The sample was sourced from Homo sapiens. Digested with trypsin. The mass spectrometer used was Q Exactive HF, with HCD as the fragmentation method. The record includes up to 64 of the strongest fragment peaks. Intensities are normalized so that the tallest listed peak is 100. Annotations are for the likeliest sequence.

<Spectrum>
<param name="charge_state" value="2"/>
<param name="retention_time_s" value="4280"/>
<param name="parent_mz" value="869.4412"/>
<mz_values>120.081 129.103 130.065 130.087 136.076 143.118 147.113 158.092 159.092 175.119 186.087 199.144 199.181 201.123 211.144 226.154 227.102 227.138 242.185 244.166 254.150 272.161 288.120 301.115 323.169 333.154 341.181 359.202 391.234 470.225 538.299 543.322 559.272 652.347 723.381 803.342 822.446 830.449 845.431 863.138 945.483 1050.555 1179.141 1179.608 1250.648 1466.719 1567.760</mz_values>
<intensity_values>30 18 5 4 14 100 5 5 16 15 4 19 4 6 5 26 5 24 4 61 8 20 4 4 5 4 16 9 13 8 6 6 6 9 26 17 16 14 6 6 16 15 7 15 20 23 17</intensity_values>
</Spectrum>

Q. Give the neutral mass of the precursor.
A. Evaluating 2 × (m/z − 1.00728) gives 1736.868 Da.

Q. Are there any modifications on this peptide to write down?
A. Reportable modification: yes; carbamidomethylation on the N-terminus.

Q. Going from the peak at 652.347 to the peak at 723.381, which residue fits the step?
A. The residue mass of alanine (A) is 71.037, which matches the gap of 71.034.

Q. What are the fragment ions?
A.
ion	m/z
y_1 +K	147.113
y_2 +P	244.166
y_3 +F	391.234
y_4 +F	538.299
y_5 +N	652.347
y_6 +A	723.381
y_7 +V	822.446
y_9 +DL	1050.555
y_10 +E	1179.608
y_11 +A	1250.648
y_13 +SE	1466.719
y_14 +T	1567.760
b_2 +[+57.0215]-IT	272.161
b_5 +SEA	559.272
b_7 +ED	803.342
y_1-18	129.103
y_1-17	130.087
y_2-18	226.154
y_2-17	227.138
b_2-18	254.150
b_3-18	341.181
b_4-18	470.225
a_1	143.118
int. AN-28	158.092
int. AN	186.087
int. SEA	288.120
int. ANF	333.154
imm(F)	120.081

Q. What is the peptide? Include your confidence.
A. [+57.0215]-ITSEAEDLVANFFPK, probable, 85%

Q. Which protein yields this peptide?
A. Proteasome activator complex subunit 3 (PSME3, P61289), residues 22 to 36.